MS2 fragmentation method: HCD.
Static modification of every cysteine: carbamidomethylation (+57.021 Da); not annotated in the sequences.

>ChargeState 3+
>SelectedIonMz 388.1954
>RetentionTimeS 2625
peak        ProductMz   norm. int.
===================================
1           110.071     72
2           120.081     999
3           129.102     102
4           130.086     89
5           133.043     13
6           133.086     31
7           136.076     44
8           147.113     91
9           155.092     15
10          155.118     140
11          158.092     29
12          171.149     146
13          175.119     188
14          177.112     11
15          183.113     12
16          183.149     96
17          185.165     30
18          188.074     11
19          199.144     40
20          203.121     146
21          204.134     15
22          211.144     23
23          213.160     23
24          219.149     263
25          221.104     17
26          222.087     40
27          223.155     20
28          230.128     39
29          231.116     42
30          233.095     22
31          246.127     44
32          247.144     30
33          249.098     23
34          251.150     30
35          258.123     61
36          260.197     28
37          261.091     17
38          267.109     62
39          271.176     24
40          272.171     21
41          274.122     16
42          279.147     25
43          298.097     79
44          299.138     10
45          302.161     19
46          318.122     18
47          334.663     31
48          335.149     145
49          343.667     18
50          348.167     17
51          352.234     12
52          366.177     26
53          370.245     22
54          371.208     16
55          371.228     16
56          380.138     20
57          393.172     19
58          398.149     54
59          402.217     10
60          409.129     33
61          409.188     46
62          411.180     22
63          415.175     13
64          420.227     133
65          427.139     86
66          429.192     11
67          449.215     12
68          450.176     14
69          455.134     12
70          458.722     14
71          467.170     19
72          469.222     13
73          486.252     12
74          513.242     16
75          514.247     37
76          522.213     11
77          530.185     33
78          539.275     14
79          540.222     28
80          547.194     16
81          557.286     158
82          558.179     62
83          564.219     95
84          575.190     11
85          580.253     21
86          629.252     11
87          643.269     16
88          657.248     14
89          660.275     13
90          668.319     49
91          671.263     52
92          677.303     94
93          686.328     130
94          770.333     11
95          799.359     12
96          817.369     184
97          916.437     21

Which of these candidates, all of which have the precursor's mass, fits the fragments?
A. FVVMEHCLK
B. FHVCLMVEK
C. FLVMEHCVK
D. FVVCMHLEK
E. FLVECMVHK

Best fit: A

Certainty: 0.99
Ion assignments: Imm-F 120.081; a2 219.149; y6 817.369; y4 557.286; internal VV-CO 171.149; internal VM-CO 203.121; y3 420.227; y5 686.328; y1-H2O 129.102; y1 147.113; y1-NH3 130.086; internal EHC 427.139; internal HC 298.097; Imm-H 110.071; internal EH 267.109; internal MEHC 558.179; internal MEH 398.149; y5-H2O 668.319; y6++ 409.188; internal CL-CO 246.127; internal VM 231.116; internal VV 199.144; internal EHC-H2O 409.129; y5-H2O++ 334.663; b2 247.144; internal EHCL 540.222; y2 260.197; y4++ 279.147; internal EH-H2O 249.098; internal ME-CO 233.095; internal HCL 411.180; y7 916.437; internal MEH-H2O 380.138; y5++ 343.667; internal ME 261.091; internal CL 274.122; y4-H2O 539.275; y7++ 458.722; Imm-C(cam) 133.043; y6-H2O 799.359; y3-H2O 402.217